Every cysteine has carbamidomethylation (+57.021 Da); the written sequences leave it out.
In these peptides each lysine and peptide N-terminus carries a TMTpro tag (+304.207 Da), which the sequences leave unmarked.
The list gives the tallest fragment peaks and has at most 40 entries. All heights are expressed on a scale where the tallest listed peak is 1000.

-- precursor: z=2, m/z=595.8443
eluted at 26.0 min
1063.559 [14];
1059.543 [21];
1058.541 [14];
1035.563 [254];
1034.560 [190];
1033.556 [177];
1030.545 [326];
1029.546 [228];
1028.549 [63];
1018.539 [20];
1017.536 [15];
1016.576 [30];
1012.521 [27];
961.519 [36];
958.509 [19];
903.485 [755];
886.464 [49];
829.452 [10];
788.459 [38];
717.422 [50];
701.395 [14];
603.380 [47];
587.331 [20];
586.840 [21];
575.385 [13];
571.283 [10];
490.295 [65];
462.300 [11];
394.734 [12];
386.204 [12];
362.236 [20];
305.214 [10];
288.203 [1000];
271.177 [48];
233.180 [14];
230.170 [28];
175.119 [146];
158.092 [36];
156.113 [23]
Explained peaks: 175.119 -> y1 | 288.203 -> y2 | 701.395 -> y6 | 829.452 -> y7 | 362.236 -> b1 | 490.295 -> b2 | 603.380 -> b3 | 717.422 -> b4 | 788.459 -> b5 | 903.485 -> b6 | 1016.576 -> b7 | 158.092 -> y1-NH3 | 271.177 -> y2-NH3 | 386.204 -> y3-NH3 | 571.283 -> y5-NH3 | 886.464 -> b6-NH3 | 462.300 -> a2 | 575.385 -> a3 | 586.840 -> parent-H2O(2+) | 587.331 -> parent-NH3(2+) | 305.214 -> tag ion
Peptide call: GQLNADLR 99%
Mods: only the fixed ones | Calculated mass: 1189.6740 Da | Error: +0.1 ppm | Bonds covered: 7 of 7 | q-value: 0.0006

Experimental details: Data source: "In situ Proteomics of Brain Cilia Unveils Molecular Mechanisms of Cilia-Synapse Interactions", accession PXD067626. The sample analysed here came from Mus musculus. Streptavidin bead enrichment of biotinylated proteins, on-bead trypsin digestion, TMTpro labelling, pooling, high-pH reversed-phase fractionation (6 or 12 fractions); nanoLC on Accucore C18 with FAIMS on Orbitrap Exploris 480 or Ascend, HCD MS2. The peptides result from digestion with trypsin. Spectra were acquired by HCD fragmentation.